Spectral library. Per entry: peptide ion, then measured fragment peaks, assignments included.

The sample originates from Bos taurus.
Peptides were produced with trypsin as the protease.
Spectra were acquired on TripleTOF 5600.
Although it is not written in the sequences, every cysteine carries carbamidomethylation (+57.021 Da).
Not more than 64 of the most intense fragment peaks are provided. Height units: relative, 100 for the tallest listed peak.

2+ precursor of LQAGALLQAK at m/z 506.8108
86.0984 : 100 [L/I immonium] / 700.4353 : 99 [y7] / 771.4743 : 89 [y8] / 242.1532 : 60 [b2] / 313.1885 : 59 [b3]
572.3803 : 52 [y5] / 328.1979 : 43 [y3-H2O] / 311.1381 : 40 / 881.5197 : 39 / 131.1179 : 38
329.1831 : 35 [y3-NH3] / 201.1176 : 33 / 459.2893 : 32 [y4] / 218.1510 : 32 [y2] / 355.2354 : 29 [LLQ internal]
129.1023 : 24 [y1-H2O] / 225.1157 : 24 / 240.1310 : 24 / 285.1976 : 24 [a3] / 398.2785 : 24
424.2265 : 24 [b5-NH3] / 605.3344 : 24 / 396.2205 : 22 / 84.0807 : 19 [K-NH3 immonium] / 127.0856 : 19
208.0983 : 19 / 215.1415 : 19 / 423.2214 : 19 / 643.4058 : 19 / 882.5104 : 19 [y9-NH3]
577.3000 : 17 / 554.3322 : 14 [b6] / 606.3094 : 14 / 624.3134 : 14 / 629.3431 : 14
887.4899 : 14 / 788.4282 : 10 / 828.4164 : 10 / 879.4510 : 10 / 573.3729 : 6
1011.5037 : 5 / 1011.6377 : 5 / 1335.8181 : 4 / 1194.5898 : 4 / 1292.7344 : 4
Confidence in the match: almost certain, 99%

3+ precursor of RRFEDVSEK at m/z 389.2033
1165.5997 : 100 [parent] / 352.6772 : 56 [b5++] / 356.0702 : 19 / 687.3218 : 19 [b5-NH3] / 84.0821 : 18 [K-NH3 immonium]
991.4996 : 14 [y8-H2O] / 130.0890 : 13 / 890.4447 : 13 [b7] / 1019.4899 : 11 [b8] / 129.1046 : 9
372.1061 : 8 / 872.4454 : 7 [b7-H2O] / 267.9999 : 7 / 1037.5090 : 5 / 147.1112 : 4 [y1]
462.2599 : 4 [y4] / 402.2107 : 4 [b6++] / 1036.5269 : 4 / 223.0641 : 4 / 431.7334 : 4
363.1926 : 4 [y3] / 316.6891 : 3 / 501.2394 : 3 [b8-H2O++] / 102.0554 : 3 [E immonium] / 443.2498 : 3 [b3-NH3]
295.1690 : 3 [b4++] / 149.0471 : 3 / 258.1486 : 3 [y2-H2O] / 281.0561 : 3 / 645.3079 : 3
786.3791 : 3 [b6-NH3] / 276.1526 : 2 [y2] / 454.7394 : 2 / 207.0358 : 2 / 415.2517 : 2
572.3015 : 2 [b4-NH3] / 803.4075 : 2 [b6] / 254.1599 : 2 / 84.0429 : 2 [E-H2O immonium] / 266.9974 : 2
355.0724 : 2 / 704.3573 : 2 [b5] / 670.3007 : 2 / 373.2213 : 2 / 977.4563 : 2
577.2800 : 2 [y5] / 296.1796 : 2 [b2-NH3] / 304.1745 : 2 [RF internal] / 323.1632 : 2 / 873.4241 : 2 [b7-NH3]
589.3090 : 1 [b4] / 189.0761 : 1 / 489.2572 : 1 / 499.2724 : 1 / 586.2932 : 1
615.3250 : 1 / 627.3115 : 1 / 758.3943 : 1 / 932.4484 : 1 / 974.4778 : 1
855.4235 : 1
Confidence in the match: almost certain, 99%

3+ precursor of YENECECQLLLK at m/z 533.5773
130.0818 : 100 / 147.1114 : 100 [y1] / 769.3999 : 92 / 774.4508 : 92 [y6] / 682.3738 : 88
86.0964 : 69 [L/I immonium] / 605.2245 : 69 / 102.0536 : 69 [E immonium] / 136.0733 : 69 [Y immonium] / 373.2752 : 62 [y3]
597.3908 : 58 [y5-NH3] / 133.0418 : 58 [C(cam) immonium] / 226.0815 : 58 / 293.1206 : 57 / 244.0954 : 46
595.3320 : 46 / 757.4334 : 46 [y6-NH3] / 939.4911 : 46 / 129.1039 : 46 / 270.1432 : 46
289.0979 : 46 / 553.2149 : 46 / 614.4215 : 46 [y5] / 882.5004 : 46 / 395.2313 : 41
1049.5529 : 40 / 260.2010 : 35 [y2] / 282.1579 : 35 / 401.1400 : 35 / 407.1644 : 35
486.3543 : 35 [y4] / 554.2377 : 35 / 679.2126 : 35 [b5-NH3] / 802.4023 : 35 / 299.1709 : 34
825.2631 : 32 [b6] / 470.2406 : 30 / 400.1197 : 23 / 470.1371 : 23 / 507.2048 : 23
962.4240 : 23 / 1003.3033 : 23 / 1113.3501 : 23 [b8] / 309.2239 : 23 / 525.7845 : 14
842.3422 : 12 / 842.4401 : 12 / 1065.3591 : 12 / 1065.5333 : 12 / 1192.4172 : 12
1192.5433 : 12 [y9] / 1416.7152 : 10 / 985.3079 : 10 [b7] / 1060.2866 : 10 / 1085.3630 : 10 [a8]
1095.3882 : 10 / 1161.4507 : 10 / 1211.4332 : 10 / 1287.6105 : 10 / 1304.4755 : 10
683.3674 : 5
Confidence in the match: almost certain, 99%

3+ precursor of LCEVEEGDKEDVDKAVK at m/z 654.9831
86.0970 : 100 [L/I immonium] / 290.0821 : 92 [CE internal] / 131.1191 : 78 / 274.1223 : 74 [b2] / 129.1019 : 55 [y1-H2O]
1689.8108 : 54 [y15] / 445.3138 : 49 [y4] / 201.1234 : 48 [EV-CO internal] / 1203.6260 : 42 [y11] / 229.1208 : 42 [EV internal]
262.0850 : 41 [CE-CO internal] / 774.4358 : 38 [y7] / 317.2191 : 38 [y3] / 1560.7704 : 34 [y14] / 147.1132 : 33 [y1]
1849.8553 : 33 [y16] / 903.4772 : 30 [y8] / 257.0962 : 30 / 389.1491 : 27 [CEV internal] / 246.1803 : 27 [y2]
1461.7118 : 26 [y13] / 183.1140 : 26 / 1315.6127 : 22 / 1332.6488 : 22 [y12] / 84.0813 : 21 [K-NH3 immonium]
1245.5255 : 20 / 403.1662 : 19 [b3] / 244.1301 : 18 [DK internal] / 781.3890 : 17 / 659.4153 : 17 [y6]
312.1564 : 17 / 1671.8094 : 16 [y15-H2O] / 1831.8221 : 16 [y16-H2O] / 157.1344 : 15 / 1031.5743 : 15 [y9]
1198.5316 : 15 / 1227.4974 : 15 / 902.3746 : 14 / 768.3873 : 13 / 199.0698 : 13
226.1208 : 13 / 246.1236 : 12 [a2] / 130.0867 : 12 [y1-NH3] / 1069.4847 : 12 / 658.3205 : 12 [y12-NH3++]
358.1570 : 11 / 1405.5486 : 11 / 759.3205 : 11 / 1031.4082 : 11 / 560.3419 : 11 [y5]
1116.4789 : 10 / 1057.5105 : 10 / 133.0425 : 10 [C(cam) immonium] / 518.1919 : 10 [CEVE internal] / 958.4435 : 10
102.0552 : 10 [E immonium] / 541.2356 : 9 / 1017.4104 : 9 / 786.3969 : 9 / 1461.6998 : 9
757.3701 : 9 / 885.4609 : 9 [y8-H2O] / 1426.6217 : 9 / 1297.5995 : 8
Confidence in the match: almost certain, 99%

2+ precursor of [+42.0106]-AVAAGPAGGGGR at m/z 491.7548
213.1232 : 100 [b2] / 628.3209 : 93 [y8] / 571.2990 : 53 [y7] / 699.3532 : 43 [y9] / 284.1618 : 38 [b3]
770.3879 : 28 [y10] / 355.2011 : 28 [b4] / 403.2076 : 26 [y5] / 474.2458 : 25 [y6] / 129.1033 : 15
386.1898 : 13 / 610.3016 : 11 / 183.1188 : 10 / 286.1515 : 10 [y7++] / 86.0991 : 8
154.0597 : 8 / 175.1176 : 8 [y1] / 198.0824 : 8 / 229.1053 : 8 / 446.2431 : 8
448.2278 : 8 / 640.3195 : 8 / 771.4033 : 6 / 408.1680 : 5 / 488.2855 : 5
664.2913 : 5 / 704.3540 : 5 / 722.8625 : 5 / 859.4147 : 5 / 611.2943 : 3 [y8-NH3]
628.4755 : 3 / 1315.6422 : 2 / 1086.4913 : 2 / 1283.3099 : 2
Confidence in the match: almost certain, 99%